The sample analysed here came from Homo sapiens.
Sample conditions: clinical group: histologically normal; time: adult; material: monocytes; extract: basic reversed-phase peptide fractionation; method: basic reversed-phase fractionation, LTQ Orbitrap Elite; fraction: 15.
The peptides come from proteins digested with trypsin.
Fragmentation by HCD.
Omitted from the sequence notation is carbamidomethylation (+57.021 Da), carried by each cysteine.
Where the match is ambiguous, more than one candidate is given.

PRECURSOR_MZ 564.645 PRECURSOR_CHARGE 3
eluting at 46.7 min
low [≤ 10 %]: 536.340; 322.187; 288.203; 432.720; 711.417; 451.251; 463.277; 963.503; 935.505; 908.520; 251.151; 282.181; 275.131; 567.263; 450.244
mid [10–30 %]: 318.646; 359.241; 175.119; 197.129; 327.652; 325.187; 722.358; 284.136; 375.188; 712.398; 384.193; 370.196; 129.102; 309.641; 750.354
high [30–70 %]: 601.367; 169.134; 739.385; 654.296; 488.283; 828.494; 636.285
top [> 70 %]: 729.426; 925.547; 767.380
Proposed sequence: (carb)-RHETSLPVQLEALR
Estimated confidence: 99%
Runners-up: n/a
Modified residues: carbamylation on the N-terminus; Calculated mass: 1690.9115 Da; Explained intensity: 89%; Protein match: Leucine-rich repeat serine/threonine-protein kinase 2 (LRRK2, Q5S007); Taxon: Homo sapiens; Observed mass: 1690.913 Da; Residues whose order the peaks leave open: R1-T4
Annotation:
internal PV-CO: 169.134
y1: 175.119
internal PV: 197.129
b4-H2O^2+: 275.131
b4^2+: 284.136
y2: 288.203
b5-H2O^2+: 318.646
internal PVQ: 325.187
b5^2+: 327.652
y3: 359.241
b6-H2O^2+: 375.188
b6^2+: 384.193
b7^2+: 432.720
y8^2+: 463.277
y4: 488.283
b4: 567.263
y5: 601.367
b5-H2O: 636.285
b5: 654.296
y6-H2O: 711.417
y6-NH3: 712.398
y6: 729.426
a6: 739.385
b6-NH3: 750.354
b6: 767.380
y7: 828.494
y8-NH3: 908.520
y8: 925.547
a8: 935.505
b8: 963.503